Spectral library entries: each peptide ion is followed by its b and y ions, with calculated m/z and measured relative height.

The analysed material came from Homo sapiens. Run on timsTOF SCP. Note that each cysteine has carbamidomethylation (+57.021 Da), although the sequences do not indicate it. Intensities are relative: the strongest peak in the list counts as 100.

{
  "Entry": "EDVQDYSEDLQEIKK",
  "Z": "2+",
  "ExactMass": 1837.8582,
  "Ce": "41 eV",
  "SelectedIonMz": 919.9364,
  "peaks": [[245.0768, 48, "b2+"], [344.1452, 100, "b3+"], [388.2918, 70, "y3+"], [472.2038, 53, "b4+"], [587.2308, 80, "b5+"], [645.3930, 77, "y5+"], [750.2941, 48, "b6+"], [758.4771, 8, "y6+"], [837.3261, 47, "b7+"], [873.5040, 46, "y7+"], [1002.5466, 59, "y8+"], [1081.3956, 24, "b9+"], [1089.5786, 65, "y9+"], [1252.6420, 54, "y10+"], [1367.6689, 23, "y11+"]]
}

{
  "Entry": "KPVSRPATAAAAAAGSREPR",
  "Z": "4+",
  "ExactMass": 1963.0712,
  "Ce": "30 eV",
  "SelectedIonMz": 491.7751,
  "peaks": [[226.1550, 39, "b2+"], [272.1717, 100, "y2+"], [322.6774, 63, "y5++"], [386.7067, 85, "y7++"], [401.2143, 49, "y3+"], [412.2554, 89, "b4+"], [419.2507, 63, "b8++"], [422.2252, 73, "y8++"], [454.7693, 45, "b9++"], [457.7438, 69, "y9++"], [490.2878, 75, "b10++"], [493.2623, 74, "y10++"], [525.8063, 59, "b11++"], [528.7809, 53, "y11++"], [557.3154, 38, "y4+"], [561.3250, 60, "b12++"], [564.2994, 64, "y12++"], [614.8233, 60, "y13++"], [644.3475, 32, "y5+"], [650.3419, 82, "y14++"], [665.4093, 41, "b6+"], [698.8682, 91, "y15++"], [701.3689, 50, "y6+"], [736.4464, 40, "b7+"], [772.4060, 45, "y7+"], [782.4393, 38, "b17++"], [843.4431, 45, "y8+"], [914.4802, 34, "y9+"], [1056.5544, 32, "y11+"]]
}

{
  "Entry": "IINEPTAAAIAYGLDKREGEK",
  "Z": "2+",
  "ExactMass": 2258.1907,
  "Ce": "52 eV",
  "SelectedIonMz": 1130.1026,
  "peaks": [[462.2195, 72, "y4+"], [470.2609, 94, "b4+"], [567.3137, 95, "b5+"], [618.3206, 97, "y5+"], [739.3985, 55, "b7+"], [746.4155, 85, "y6+"], [810.4356, 65, "b8+"], [861.4424, 19, "y7+"], [881.4727, 75, "b9+"], [994.5568, 97, "b10+"], [1031.5480, 100, "y9+"], [1194.6113, 50, "y10+"], [1228.6572, 38, "b12+"], [1265.6484, 29, "y11+"]]
}

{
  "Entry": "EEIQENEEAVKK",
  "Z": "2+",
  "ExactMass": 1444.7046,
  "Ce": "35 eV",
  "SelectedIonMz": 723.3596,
  "peaks": [[275.2078, 46, "y2+"], [629.2777, 100, "b5+"], [817.4414, 38, "y7+"], [946.4840, 24, "y8+"], [1074.5426, 26, "y9+"]]
}

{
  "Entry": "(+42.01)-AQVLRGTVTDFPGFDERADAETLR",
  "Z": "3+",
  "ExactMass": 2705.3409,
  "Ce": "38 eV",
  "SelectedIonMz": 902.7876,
  "peaks": [[466.2514, 48, "y8++"], [530.7727, 79, "y9++"], [775.3945, 36, "y7+"], [867.5047, 100, "b8+"], [931.4955, 45, "y8+"]]
}

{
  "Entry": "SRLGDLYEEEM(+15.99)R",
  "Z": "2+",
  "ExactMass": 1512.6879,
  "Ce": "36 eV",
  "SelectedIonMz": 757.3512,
  "peaks": [[322.1544, 57, "y2+"], [451.1969, 35, "y3+"], [529.2729, 57, "b5+"], [580.2396, 68, "y4+"], [872.3455, 37, "y6+"], [934.4629, 49, "b8+"], [985.4295, 100, "y7+"], [1192.5481, 14, "b10+"], [1270.5620, 25, "y10+"]]
}

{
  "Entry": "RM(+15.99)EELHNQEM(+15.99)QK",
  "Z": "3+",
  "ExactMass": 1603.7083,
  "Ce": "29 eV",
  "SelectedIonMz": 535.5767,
  "peaks": [[281.6181, 39, "b4++"], [397.1791, 24, "y6++"], [406.6896, 91, "b6++"], [422.2068, 50, "y3+"], [433.1864, 9, "b3+"], [463.7111, 30, "b7++"], [465.7085, 41, "y7++"], [522.2505, 32, "y8++"], [527.7404, 58, "b8++"], [551.2494, 21, "y4+"], [562.2290, 35, "b4+"], [586.7719, 32, "y9++"], [592.2617, 100, "b9++"], [651.2932, 32, "y10++"], [665.7794, 19, "b10++"], [675.3130, 65, "b5+"], [679.3080, 5, "y5+"], [729.8087, 17, "b11++"], [793.3509, 25, "y6+"], [812.3719, 33, "b6+"], [926.4149, 12, "b7+"], [930.4098, 19, "y7+"], [1054.4735, 13, "b8+"], [1183.5160, 13, "b9+"]]
}

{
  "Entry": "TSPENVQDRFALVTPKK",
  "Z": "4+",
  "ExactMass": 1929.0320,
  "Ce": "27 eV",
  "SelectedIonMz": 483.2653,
  "peaks": [[275.2078, 73, "y2+"], [372.2605, 61, "y3+"], [473.3082, 100, "y4+"], [572.3766, 24, "y5+"], [685.4607, 70, "y6+"], [701.4142, 75, "y12++"], [756.4978, 53, "y7+"], [758.4357, 48, "y13++"], [1245.5858, 22, "b11+"]]
}

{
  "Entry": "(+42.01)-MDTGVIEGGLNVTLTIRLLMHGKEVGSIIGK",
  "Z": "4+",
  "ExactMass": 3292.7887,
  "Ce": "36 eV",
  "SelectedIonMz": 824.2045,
  "peaks": [[390.1329, 37, "b3+"], [447.1544, 53, "b4+"], [517.3344, 95, "y5+"], [546.2228, 54, "b5+"], [659.3069, 35, "b6+"], [788.3495, 32, "b7+"], [987.5833, 100, "y10+"], [1140.1670, 20, "y21++"]]
}

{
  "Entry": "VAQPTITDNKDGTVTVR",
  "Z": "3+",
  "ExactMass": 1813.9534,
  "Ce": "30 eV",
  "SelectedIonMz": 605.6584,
  "peaks": [[299.1714, 60, "b3+"], [375.2350, 80, "y3+"], [396.2242, 63, "b4+"], [495.2724, 93, "y9++"], [552.7858, 78, "y10++"], [603.3097, 89, "y11++"], [632.3726, 53, "y6+"], [659.8517, 44, "y12++"], [710.3755, 61, "y13++"], [747.3995, 62, "y7+"], [758.9019, 100, "y14++"], [771.3939, 54, "b15++"], [822.9312, 13, "y15++"], [858.4498, 46, "y16++"], [1205.6121, 38, "y11+"], [1318.6962, 74, "y12+"]]
}

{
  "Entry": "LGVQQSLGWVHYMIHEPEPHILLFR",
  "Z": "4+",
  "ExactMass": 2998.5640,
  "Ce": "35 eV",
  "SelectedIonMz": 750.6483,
  "peaks": [[398.2398, 44, "b4+"], [399.7529, 57, "y6++"], [448.2793, 24, "y7++"], [548.3555, 5, "y4+"], [561.3269, 37, "y9++"], [603.3250, 100, "b11++"], [625.8482, 64, "y10++"], [694.3777, 36, "y11++"], [750.3768, 73, "b13++"], [750.9197, 47, "y12++"], [895.5512, 31, "y7+"], [897.9716, 17, "y14++"], [969.5153, 49, "b9+"], [1016.0353, 60, "y16++"], [1121.6466, 41, "y9+"]]
}

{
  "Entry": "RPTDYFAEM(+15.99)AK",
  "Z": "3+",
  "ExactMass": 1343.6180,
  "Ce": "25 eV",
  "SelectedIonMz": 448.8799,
  "peaks": [[355.2088, 31, "b3+"], [365.1853, 27, "y3+"], [470.2358, 100, "b4+"], [494.2279, 71, "y4+"], [565.2650, 35, "y5+"], [633.2991, 69, "b5+"], [712.3334, 17, "y6+"], [780.3675, 38, "b6+"]]
}

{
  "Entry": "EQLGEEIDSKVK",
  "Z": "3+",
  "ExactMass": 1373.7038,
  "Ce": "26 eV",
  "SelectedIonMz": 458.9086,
  "peaks": [[374.2762, 33, "y3+"], [461.3082, 49, "y4+"], [502.7666, 8, "y9++"], [559.3086, 64, "y10++"], [576.3351, 85, "y5+"], [689.4192, 56, "y6+"], [818.4618, 100, "y7+"], [1004.5259, 18, "y9+"]]
}